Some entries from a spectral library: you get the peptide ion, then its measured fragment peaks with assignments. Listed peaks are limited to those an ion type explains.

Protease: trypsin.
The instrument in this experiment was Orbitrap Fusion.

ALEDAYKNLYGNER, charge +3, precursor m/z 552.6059
136.076 329 imm Y
157.133 867 a2
175.119 80 y1
185.128 318 b2
228.134 97 NL internal
245.077 47 ED internal
292.165 76 YK internal
316.114 99 EDA internal
418.207 43 y3
475.226 575 y4
497.259 178 y8++
578.792 152 y9++
614.309 217 y10++
638.289 607 y5
671.822 519 y11++
727.338 364 y12-H2O++
736.343 999 y12++
751.371 227 y6
792.886 106 y13++
865.413 517 y7
888.410 43 b8-NH3
905.435 113 b8
993.506 182 y8
1018.512 85 b9
1156.582 52 y9
Match confidence: very strong

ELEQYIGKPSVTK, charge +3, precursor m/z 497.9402
129.102 396 y1-H2O
130.086 88 y1-NH3
136.075 228 imm Y
147.112 150 y1
186.123 252 GK internal
215.139 354 a2
225.123 258 b2-H2O
240.097 237 EQ-H2O internal
243.134 59 b2
248.160 171 y2
249.160 251 YI-CO internal
258.108 165 EQ internal
264.134 61 QY-CO internal
266.158 91 y5++
277.154 45 YI internal
284.160 37 PSV internal
292.129 51 QY internal
299.208 47 IGK internal
330.208 36 y6++
354.166 150 b3-H2O
358.718 352 y7++
371.192 69 LEQ internal
385.209 45 PSVT internal
403.161 221 EQY-H2O internal
415.260 359 y8++
421.171 85 EQY internal
434.259 48 y4
482.224 155 b4-H2O
513.302 59 y5-H2O
531.313 999 y5
551.816 346 y10-H2O++
552.309 628 y10-NH3++
560.820 210 y10++
616.336 598 y11-H2O++
625.341 391 y11++
645.288 68 b5-H2O
659.406 83 y6
681.880 43 y12++
698.419 38 y7-H2O
716.427 825 y7
829.510 274 y8
992.571 172 y9
Match confidence: very strong

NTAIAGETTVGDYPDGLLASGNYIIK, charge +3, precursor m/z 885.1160
157.133 81 AI-CO internal
185.128 73 AI internal
213.087 96 PD internal
216.097 325 b2
260.198 129 y2
270.108 243 b3-NH3
284.197 238 GLL internal
287.135 299 b3
383.193 188 b4-NH3
471.255 76 b5
640.294 126 b7-NH3
657.325 202 b7
680.881 297 y13++
707.406 368 y6
794.440 741 y7
841.407 117 b9-H2O
865.477 999 y8
940.473 181 b10-H2O
958.475 177 b10
978.564 642 y9
1130.526 209 b12
1148.663 169 y11
1293.603 170 b13
1360.752 348 y13
Match confidence: very strong

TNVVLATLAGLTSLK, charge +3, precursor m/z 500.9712
129.065 42 AG internal
129.101 46 y1-H2O
147.112 63 y1
157.132 42 LA-CO internal
171.148 37 VV-CO internal
185.128 35 LA internal
187.142 70 TL-CO internal
199.143 52 VV internal
213.159 30 VL internal
215.138 24 TL internal
216.097 226 b2
242.148 34 LAG internal
260.196 73 y2
313.186 35 NVV internal
315.165 166 b3
347.228 116 y3
359.193 27 GLTS internal
414.233 155 b4
426.270 36 NVVL internal
448.276 226 y4
478.790 50 y10-H2O++
509.307 27 b5-H2O
510.294 36 b5-NH3
527.316 135 b5
535.334 43 y11-H2O++
561.360 113 y5
580.341 39 b6-H2O
581.332 60 b6-NH3
598.355 102 b6
600.370 56 y6-H2O
618.381 999 y6
671.404 50 y7-H2O
681.391 279 b7-H2O
689.418 807 y7
699.405 187 b7
794.475 100 b8-H2O
802.500 136 y8
903.551 45 y9
974.592 29 y10
1069.659 27 y11-H2O
Match confidence: very strong

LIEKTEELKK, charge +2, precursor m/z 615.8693
129.101 641 y1-H2O
130.085 197 y1-NH3
147.112 383 y1
199.180 999 a2
227.174 486 b2
240.133 199 EK-H2O internal
242.187 54 LK internal
243.131 48 IE internal
257.198 46 y2-H2O
258.146 78 EK internal
275.207 139 y2
356.216 96 b3
388.289 133 y3
470.261 48 b8-NH3++
473.223 56 TEEL internal
484.310 61 b4
493.777 327 y8-H2O++
502.784 462 y8++
517.335 76 y4
559.326 321 y9++
585.359 77 b5
606.864 353 p-H2O++
646.371 94 y5
729.410 70 y6-H2O
747.424 491 y6
843.440 136 b7
875.521 409 y7
956.527 262 b8
986.552 74 y8-H2O
1004.561 809 y8
1084.624 163 b9
Match confidence: very strong

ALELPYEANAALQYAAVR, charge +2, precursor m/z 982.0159
157.133 259 a2
175.119 57 y1
185.128 408 b2
215.138 32 LE-CO internal
233.128 108 PY-CO internal
243.134 63 LE internal
261.123 85 PY internal
274.187 40 y2
314.171 661 b3
345.225 73 y3
390.165 148 PYE internal
399.260 54 a4
416.262 96 y4
427.253 89 b4
461.203 91 PYEA internal
503.251 25 ELPY internal
524.309 35 b5
579.325 131 y5
646.284 52 PYEANA internal
707.383 188 y6
759.889 27 y14-H2O++
760.381 76 y14-NH3++
768.893 579 y14++
816.411 30 b7
820.466 210 y7
825.435 201 y15++
891.503 263 y8
962.540 196 y9
1076.581 296 y10
1147.617 357 y11
1259.629 25 y12-NH3
1276.661 228 y12
1439.718 130 y13
1518.773 26 y14-H2O
1519.749 48 y14-NH3
1536.774 999 y14
1649.849 27 y15
Match confidence: very strong